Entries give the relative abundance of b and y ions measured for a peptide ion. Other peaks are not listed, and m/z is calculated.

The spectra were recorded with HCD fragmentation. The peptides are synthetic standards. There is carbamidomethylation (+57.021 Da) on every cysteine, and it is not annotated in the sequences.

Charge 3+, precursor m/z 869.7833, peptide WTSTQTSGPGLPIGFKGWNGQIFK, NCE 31
147.113,26 <y1> | 204.136,6 <y3(2+)> | 268.166,25 <y4(2+)> |
288.134,45 <b2> | 294.181,70 <y2> | 375.166,6 <b3> |
407.265,29 <y3> | 476.214,12 <b4> | 535.324,8 <y4> |
539.296,13 <y9(2+)> | 592.345,21 <y5> | 604.273,9 <b5> |
641.341,21 <y11(2+)> | 697.883,8 <y12(2+)> | 706.388,27 <y6> |
746.409,99 <y13(2+)> | 802.951,13 <y14(2+)> | 858.441,6 <b17(2+)> |
879.988,44 <y16(2+)> | 892.468,14 <y7> | 908.499,44 <y17(2+)> |
949.489,68 <y8> | 952.015,40 <y18(2+)> | 1002.539,45 <y19(2+)> |
1077.584,26 <y9> | 1117.092,8 <y21(2+)> | 1160.608,12 <y22(2+)> |
1224.652,13 <y10> | 1281.674,48 <y11> | 1491.811,100 <y13>

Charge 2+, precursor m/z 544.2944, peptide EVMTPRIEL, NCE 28
132.102,14 <y1> | 229.118,27 <b2> | 261.145,5 <y2> |
314.195,9 <y5(2+)> | 360.159,4 <b3> | 364.719,4 <y6(2+)> |
374.229,10 <y3> | 430.239,2 <y7(2+)> | 530.330,2 <y4> |
627.382,100 <y5> | 728.430,36 <y6> | 827.444,4 <b7> |
859.471,67 <y7> | 956.487,4 <b8>

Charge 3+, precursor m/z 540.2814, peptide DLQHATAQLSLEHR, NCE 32
156.593,3 <y2(2+)> | 175.119,18 <y1> | 221.114,1 <y3(2+)> |
229.118,10 <b2> | 277.656,8 <y4(2+)> | 312.178,35 <y2> |
321.172,22 <y5(2+)> | 333.664,4 <b6(2+)> | 357.177,3 <b3> |
369.182,8 <b7(2+)> | 433.212,16 <b8(2+)> | 441.220,35 <y3> |
441.743,2 <y7(2+)> | 477.262,2 <y8(2+)> | 489.754,3 <b9(2+)> |
494.236,8 <b4> | 527.786,2 <y9(2+)> | 533.270,4 <b10(2+)> |
554.305,42 <y4> | 563.304,5 <y10(2+)> | 565.273,15 <b5> |
631.834,14 <y11(2+)> | 641.337,100 <y5> | 666.321,17 <b6> |
695.863,2 <y12(2+)> | 737.358,21 <b7> | 754.421,39 <y6> |
865.416,36 <b8> | 882.479,4 <y7> | 953.516,2 <y8> |
978.500,3 <b9> | 1054.564,2 <y9> | 1065.532,2 <b10> |
1125.601,2 <y10>